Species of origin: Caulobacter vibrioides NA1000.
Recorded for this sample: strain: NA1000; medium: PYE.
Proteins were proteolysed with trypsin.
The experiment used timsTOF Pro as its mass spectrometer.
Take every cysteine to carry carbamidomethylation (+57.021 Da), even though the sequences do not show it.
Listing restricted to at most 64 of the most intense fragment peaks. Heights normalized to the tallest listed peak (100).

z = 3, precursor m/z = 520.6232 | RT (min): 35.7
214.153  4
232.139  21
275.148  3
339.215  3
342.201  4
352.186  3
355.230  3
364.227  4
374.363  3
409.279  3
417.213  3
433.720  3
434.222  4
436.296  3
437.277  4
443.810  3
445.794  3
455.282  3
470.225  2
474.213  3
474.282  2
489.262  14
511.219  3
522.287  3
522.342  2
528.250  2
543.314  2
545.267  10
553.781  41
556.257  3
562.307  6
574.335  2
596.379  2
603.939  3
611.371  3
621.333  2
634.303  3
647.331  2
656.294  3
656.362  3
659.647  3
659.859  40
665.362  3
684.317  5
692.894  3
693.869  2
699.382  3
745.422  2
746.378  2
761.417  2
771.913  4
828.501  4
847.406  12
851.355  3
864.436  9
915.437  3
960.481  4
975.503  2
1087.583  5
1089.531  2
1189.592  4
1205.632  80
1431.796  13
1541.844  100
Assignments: y2 at 232.139; y5 at 545.267; y7 at 864.436; y8++ at 489.262; y9++ at 553.781; y10 at 1205.632; y11++ at 659.859; y12 at 1431.796; b3 at 355.230; y5-NH3 at 528.250; y7-NH3 at 847.406; y8-NH3 at 960.481; y9-NH3 at 1089.531; b4-H2O at 436.296; b4-NH3 at 437.277; b11-NH3++ at 656.362; a2 at 214.153; IVE internal at 342.201
Top candidate: QLIVELYRPTDGR
Match probability: 99%
Mods: none | Mass error: +0.7 ppm | Taxon: Caulobacter vibrioides | Measured neutral mass: 1558.848 Da